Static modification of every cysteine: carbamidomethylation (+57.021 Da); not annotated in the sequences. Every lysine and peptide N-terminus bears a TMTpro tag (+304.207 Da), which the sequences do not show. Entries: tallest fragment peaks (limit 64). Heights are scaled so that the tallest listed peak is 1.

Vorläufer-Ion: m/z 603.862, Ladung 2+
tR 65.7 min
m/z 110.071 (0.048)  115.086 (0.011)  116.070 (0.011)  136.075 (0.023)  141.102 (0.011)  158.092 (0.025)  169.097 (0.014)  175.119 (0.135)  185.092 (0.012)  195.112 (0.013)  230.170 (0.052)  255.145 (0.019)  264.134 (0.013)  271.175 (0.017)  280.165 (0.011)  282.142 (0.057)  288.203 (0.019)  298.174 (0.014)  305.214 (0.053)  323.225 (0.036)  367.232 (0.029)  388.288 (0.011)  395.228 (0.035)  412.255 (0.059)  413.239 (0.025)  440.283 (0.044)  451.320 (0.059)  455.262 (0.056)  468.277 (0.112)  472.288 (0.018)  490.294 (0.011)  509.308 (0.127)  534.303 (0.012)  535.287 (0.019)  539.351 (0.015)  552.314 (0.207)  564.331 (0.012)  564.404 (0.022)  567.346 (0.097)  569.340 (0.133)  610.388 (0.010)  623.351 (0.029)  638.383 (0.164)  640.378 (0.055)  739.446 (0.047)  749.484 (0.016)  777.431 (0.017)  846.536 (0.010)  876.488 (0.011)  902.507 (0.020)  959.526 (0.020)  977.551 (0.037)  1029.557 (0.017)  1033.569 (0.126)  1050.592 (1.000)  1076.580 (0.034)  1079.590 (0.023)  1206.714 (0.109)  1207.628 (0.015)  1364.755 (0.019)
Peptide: YVAPPSLR (confidence 99%)
Modifications: only the fixed ones | Molecular formula: C50[13C]7H92N12[15N]2O14 | Theoretical neutral mass: 1205.7093 Da | Intensity explained: 43% | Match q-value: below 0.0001 | Protein: Multifunctional protein CAD (Cad, B2RQC6) | Residues: 2103-2110 | Precursor neutral mass: 1205.709 Da
Labelled peaks:
| m/z | ion |
|---|---|
| 136.075 | immonium Y |
| 158.092 | y1-NH3 |
| 175.119 | y1 |
| 264.134 | internal PPS-H2O |
| 271.175 | y2-NH3 |
| 280.165 | internal PSL-H2O |
| 282.142 | internal PPS |
| 288.203 | y2 |
| 298.174 | internal PSL |
| 305.214 | intact tag |
| 395.228 | internal PPSL |
| 440.283 | a1 |
| 455.262 | y4-NH3 |
| 468.277 | b1 |
| 472.288 | y4 |
| 539.351 | a2 |
| 552.314 | y5-NH3 |
| 567.346 | b2 |
| 569.340 | y5 |
| 610.388 | a3 |
| 623.351 | y6-NH3 |
| 638.383 | b3 |
| 640.378 | y6 |
| 739.446 | y7 |
| 1206.714 | parent |

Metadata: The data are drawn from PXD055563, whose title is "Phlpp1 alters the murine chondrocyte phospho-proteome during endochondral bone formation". Taxon: Mus musculus. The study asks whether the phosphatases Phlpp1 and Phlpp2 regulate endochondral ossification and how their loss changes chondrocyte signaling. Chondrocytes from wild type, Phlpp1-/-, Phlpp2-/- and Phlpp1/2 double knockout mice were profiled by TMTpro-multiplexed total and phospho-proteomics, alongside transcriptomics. Experimental condition: material: chondrocytes; extract: total protein (unenriched); fraction: 09. Digestion: trypsin. Recorded on Orbitrap Fusion Lumos.